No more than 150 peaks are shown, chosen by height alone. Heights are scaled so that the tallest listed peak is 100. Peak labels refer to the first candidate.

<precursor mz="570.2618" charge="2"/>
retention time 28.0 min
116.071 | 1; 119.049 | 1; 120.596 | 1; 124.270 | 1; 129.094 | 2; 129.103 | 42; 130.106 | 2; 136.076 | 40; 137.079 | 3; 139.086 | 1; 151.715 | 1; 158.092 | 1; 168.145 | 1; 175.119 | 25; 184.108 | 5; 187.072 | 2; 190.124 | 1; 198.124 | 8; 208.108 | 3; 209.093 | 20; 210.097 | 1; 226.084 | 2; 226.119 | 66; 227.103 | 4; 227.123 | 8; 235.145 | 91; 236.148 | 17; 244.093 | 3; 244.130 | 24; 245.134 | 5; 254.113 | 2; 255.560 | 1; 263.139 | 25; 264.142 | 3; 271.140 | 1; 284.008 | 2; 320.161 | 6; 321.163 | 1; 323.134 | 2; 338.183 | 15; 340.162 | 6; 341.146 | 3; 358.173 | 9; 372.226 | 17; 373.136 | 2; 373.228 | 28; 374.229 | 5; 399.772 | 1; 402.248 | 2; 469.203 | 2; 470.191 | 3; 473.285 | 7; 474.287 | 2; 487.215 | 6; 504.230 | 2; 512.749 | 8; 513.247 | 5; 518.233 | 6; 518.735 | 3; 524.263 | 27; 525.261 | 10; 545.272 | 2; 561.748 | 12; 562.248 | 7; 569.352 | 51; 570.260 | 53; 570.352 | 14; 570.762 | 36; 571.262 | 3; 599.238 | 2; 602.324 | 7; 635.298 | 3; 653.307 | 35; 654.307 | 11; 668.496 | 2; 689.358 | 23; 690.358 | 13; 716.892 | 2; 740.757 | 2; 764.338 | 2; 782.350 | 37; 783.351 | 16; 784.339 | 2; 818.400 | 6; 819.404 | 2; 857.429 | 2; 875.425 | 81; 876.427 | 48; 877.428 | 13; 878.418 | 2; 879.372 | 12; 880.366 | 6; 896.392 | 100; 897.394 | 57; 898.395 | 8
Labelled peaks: {"175.119": "y1 +R", "338.183": "y2 +Y", "524.263": "y3 +W", "653.307": "y4 +E", "782.350": "y5 +E", "896.392": "y6 +N", "512.749": "y7 2+ +K", "244.130": "b2 +DK", "358.173": "b3 +N", "487.215": "b4 +E", "158.092": "y1-NH3", "635.298": "y4-H2O", "764.338": "y5-H2O", "879.372": "y6-NH3", "504.230": "y7-NH3 2+", "226.119": "b2-H2O", "227.103": "b2-NH3", "340.162": "b3-H2O", "341.146": "b3-NH3", "469.203": "b4-H2O", "470.191": "b4-NH3", "599.238": "b5-NH3", "561.748": "precursor-NH3 2+", "570.260": "precursor 2+", "226.084": "internal NE-H2O", "244.093": "internal NE", "373.136": "internal NEE", "136.076": "immonium Y", "137.079": "immonium Y isotope", "227.123": "b2-H2O isotope", "245.134": "b2 isotope", "513.247": "y7 2+ isotope", "525.261": "y3 isotope", "562.248": "precursor-NH3 2+ isotope", "570.762": "precursor 2+ isotope", "571.262": "precursor 2+ 2nd isotope", "654.307": "y4 isotope", "783.351": "y5 isotope", "897.394": "y6 isotope", "898.395": "y6 2nd isotope"}
Putative IDs: {"DKNEEWYR": "99%"}
Modifications: none | Explained intensity: 53% | Backbone bonds with an ion: 7 of 7 | Protein: Ankyrin repeat domain-containing protein 49 (ANKRD49, Q8WVL7) | Location: 57-64

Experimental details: Organism: Homo sapiens. MS2 fragmentation method: HCD.